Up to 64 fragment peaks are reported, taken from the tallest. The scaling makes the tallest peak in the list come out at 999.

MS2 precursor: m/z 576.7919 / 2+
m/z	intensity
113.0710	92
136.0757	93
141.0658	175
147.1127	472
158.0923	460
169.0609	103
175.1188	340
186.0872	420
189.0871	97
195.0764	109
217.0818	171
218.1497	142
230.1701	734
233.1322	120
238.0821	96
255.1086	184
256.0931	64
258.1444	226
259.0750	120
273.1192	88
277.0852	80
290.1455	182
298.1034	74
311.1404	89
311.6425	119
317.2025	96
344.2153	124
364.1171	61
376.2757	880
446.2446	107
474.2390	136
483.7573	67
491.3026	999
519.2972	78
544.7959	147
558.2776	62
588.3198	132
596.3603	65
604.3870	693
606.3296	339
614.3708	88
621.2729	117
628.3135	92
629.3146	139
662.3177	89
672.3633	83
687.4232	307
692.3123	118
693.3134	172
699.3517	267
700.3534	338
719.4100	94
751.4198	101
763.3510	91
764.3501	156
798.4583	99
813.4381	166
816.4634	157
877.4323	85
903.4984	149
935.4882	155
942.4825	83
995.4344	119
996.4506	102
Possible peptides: {"NASEM(ox)IDK(tmt)": "confident, 99%"}
PTMs: oxidation on M5 and a TMT 6/10/11-plex tag on K8
Monoisotopic mass: 1151.5695 Da
Backbone bonds with an ion: 6 of 7
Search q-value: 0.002
Neutral mass: 1151.569 Da
Fragment matches:
a2 158.09
b2-17 169.06
b2 186.09
whole tag 230.17
b3-18 255.11
b3-17 256.09
b3 273.12
int SEM(ox) 364.12
y1 376.28
y2 491.30
prec-64(2+) 544.80
y3 604.39
y4-64 687.42
y4 751.42
y5-64 816.46
y6-64 903.50

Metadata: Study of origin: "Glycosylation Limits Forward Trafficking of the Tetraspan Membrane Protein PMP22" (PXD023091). The biological material was derived from Homo sapiens. Sample details: strain: HEK293; material: cell lysate; treatment: anti-myc co-immunoprecipitation (PMP22 bait); extract: anti-myc immunoprecipitate; method: TMT 6-plex, MudPIT LC-MS/MS. The protease used was trypsin. Fragmentation method: HCD.